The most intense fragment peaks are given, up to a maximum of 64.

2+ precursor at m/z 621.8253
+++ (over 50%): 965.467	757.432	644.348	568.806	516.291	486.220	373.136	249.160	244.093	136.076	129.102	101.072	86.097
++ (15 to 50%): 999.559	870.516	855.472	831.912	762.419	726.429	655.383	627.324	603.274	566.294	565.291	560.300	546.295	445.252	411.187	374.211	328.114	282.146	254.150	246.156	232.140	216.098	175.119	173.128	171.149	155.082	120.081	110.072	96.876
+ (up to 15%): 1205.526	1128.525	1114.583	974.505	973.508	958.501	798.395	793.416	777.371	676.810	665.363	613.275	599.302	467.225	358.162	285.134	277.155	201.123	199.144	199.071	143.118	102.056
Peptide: [+57.0215]-ADELLQAAAQR
Probability: 85%
PTMs: carbamidomethylation on the N-terminus | Molecular formula: C51H87N17O19 | Mass error: -0.3 ppm | Intensity explained: 47% | Cleavages seen: 9 of 10 | Neutral mass: 1241.636 Da | Order not fixed by the main ion series: A9-Q10
Fragment annotation: 175.119: y1, 374.211: y3, 445.252: y4, 516.291: y5, 644.348: y6, 757.432: y7, 870.516: y8, 999.559: y9, 1114.583: y10, 244.093: b2, 373.136: b3, 486.220: b4, 599.302: b5, 798.395: b7, 627.324: y6-NH3, 101.072: a1, 216.098: a2, 358.162: int. DEL, 86.097: imm L/I, 102.056: imm E

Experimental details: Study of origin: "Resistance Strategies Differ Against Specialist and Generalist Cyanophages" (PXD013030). Sample details: organism: Synechococcus; treatment: cyanophage infection. Cleavage enzyme: trypsin. The peptide ions were fragmented by HCD; the mass spectrometer was Q Exactive.